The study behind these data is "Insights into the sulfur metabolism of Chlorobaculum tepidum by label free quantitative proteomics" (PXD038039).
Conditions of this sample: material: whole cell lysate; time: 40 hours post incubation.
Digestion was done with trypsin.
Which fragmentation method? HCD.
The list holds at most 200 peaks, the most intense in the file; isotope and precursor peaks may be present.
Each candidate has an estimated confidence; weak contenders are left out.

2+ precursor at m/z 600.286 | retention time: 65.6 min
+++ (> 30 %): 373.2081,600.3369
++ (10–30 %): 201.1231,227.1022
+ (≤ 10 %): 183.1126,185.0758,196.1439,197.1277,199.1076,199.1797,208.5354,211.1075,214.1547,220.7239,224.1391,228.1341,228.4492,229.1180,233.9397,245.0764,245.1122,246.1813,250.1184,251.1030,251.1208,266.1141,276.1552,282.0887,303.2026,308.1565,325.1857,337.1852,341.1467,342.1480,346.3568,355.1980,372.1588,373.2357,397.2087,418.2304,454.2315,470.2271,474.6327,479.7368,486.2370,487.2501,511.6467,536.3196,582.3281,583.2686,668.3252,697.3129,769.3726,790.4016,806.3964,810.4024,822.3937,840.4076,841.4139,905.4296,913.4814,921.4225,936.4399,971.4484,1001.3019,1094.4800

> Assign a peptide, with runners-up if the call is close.
EVMATSYDGVK 99%

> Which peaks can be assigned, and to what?
246.1813: y2, 303.2026: y3, 418.2304: y4, 668.3252: y6, 769.3726: y7, 840.4076: y8, 971.4484: y9, 229.1180: b2, 822.3937: y8-H2O, 211.1075: b2-H2O, 342.1480: b3-H2O, 201.1231: a2, 841.4139: y8 isotope

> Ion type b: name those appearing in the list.
b2.

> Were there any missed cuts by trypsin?
None present.